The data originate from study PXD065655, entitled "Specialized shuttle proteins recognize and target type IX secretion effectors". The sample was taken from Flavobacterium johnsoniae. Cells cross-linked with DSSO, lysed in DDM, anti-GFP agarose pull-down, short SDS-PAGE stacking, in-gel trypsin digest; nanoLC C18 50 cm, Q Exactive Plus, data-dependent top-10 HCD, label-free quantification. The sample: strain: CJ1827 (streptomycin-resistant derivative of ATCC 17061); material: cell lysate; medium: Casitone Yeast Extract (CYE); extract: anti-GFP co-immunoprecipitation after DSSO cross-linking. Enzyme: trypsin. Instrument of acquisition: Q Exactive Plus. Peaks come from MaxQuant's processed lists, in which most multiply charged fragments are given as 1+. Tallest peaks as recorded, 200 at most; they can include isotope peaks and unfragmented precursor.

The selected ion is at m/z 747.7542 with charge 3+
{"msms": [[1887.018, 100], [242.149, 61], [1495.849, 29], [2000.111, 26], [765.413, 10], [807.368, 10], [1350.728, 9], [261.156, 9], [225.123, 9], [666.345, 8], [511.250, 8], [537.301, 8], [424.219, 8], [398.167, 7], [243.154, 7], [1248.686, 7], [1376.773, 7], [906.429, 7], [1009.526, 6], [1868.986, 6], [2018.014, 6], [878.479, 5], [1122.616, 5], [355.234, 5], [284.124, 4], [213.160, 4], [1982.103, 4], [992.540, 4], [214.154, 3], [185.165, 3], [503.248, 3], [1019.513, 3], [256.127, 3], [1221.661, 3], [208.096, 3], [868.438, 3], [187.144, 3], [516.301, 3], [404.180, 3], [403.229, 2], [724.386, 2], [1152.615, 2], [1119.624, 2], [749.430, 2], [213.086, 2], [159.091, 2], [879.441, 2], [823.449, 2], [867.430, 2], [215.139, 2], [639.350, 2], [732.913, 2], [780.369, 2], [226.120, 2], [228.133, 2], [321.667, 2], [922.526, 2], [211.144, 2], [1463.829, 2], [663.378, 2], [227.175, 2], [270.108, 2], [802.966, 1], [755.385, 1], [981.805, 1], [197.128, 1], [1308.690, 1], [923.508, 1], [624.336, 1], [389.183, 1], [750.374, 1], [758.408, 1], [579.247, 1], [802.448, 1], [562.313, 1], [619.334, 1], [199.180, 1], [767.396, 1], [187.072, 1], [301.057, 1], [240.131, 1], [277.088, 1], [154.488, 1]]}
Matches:
1. LQIPE(cam)NIKEQLIVELYNK	70%
Precursor neutral mass: 2240.241 Da
Fragment assignments: 185.165 is internal-IV-CO | 199.180 is internal-LI-CO | 211.144 is internal-IP | 213.160 is internal-IV | 214.154 is a2 | 225.123 is b2-NH3 | 227.175 is internal-LI | 228.133 is internal-NI | 242.149 is b2 | 243.154 is b2 isotope | 256.127 is internal-PE(cam)-CO | 261.156 is y2 | 284.124 is internal-PE(cam) | 355.234 is b3 | 398.167 is internal-PE(cam)N | 424.219 is y3 | 511.250 is internal-IPE(cam)N | 537.301 is y4 | 639.350 is internal-PE(cam)NIK | 666.345 is y5 | 765.413 is y6 | 802.448 is y13²⁺ | 1122.616 is b9 | 1248.686 is y10 | 1376.773 is y11 | 1887.018 is y15 | 1982.103 is y16-H2O | 2000.111 is y16